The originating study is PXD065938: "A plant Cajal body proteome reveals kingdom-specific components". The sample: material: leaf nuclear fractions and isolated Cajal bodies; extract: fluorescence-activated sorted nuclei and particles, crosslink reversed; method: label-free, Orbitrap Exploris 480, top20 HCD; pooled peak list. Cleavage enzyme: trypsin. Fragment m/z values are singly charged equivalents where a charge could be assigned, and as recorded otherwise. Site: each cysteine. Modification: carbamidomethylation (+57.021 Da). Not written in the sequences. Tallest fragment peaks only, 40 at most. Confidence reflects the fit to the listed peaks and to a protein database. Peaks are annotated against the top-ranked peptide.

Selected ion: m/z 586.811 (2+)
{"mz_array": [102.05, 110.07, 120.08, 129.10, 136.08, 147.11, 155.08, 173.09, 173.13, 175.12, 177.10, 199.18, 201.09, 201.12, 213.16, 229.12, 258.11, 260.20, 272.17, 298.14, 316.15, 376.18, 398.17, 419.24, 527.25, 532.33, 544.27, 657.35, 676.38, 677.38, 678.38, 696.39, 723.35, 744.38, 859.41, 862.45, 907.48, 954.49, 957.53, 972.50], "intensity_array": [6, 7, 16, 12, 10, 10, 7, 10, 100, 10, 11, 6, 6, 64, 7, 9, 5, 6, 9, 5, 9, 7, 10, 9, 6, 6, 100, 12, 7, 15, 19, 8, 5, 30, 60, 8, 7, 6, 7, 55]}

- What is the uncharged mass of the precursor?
  Subtract 1.00728 from the m/z and multiply the result by 2: 1171.607 Da.

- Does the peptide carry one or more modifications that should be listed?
  The answer is no.

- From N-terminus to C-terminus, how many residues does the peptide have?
  Peptide length = 11 residues.

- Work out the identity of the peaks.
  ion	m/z
y1	147.11
y3	376.18
y5	544.27
y6	657.35
y7	744.38
y8	859.41
y9	972.50
b2	201.12
y1-H2O	129.10
y5-NH3	527.25
y9-H2O	954.49
a2	173.13
int LD	229.12
int LDS-H2O	298.14
int LDS	316.15
int PAND	398.17

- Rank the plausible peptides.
  SLLDSLPANDK (prob. 99%)

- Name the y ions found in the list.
  y1, y3, y5, y6, y7, y8 and y9.

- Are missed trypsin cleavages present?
  The peptide contains none.

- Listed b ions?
  b2.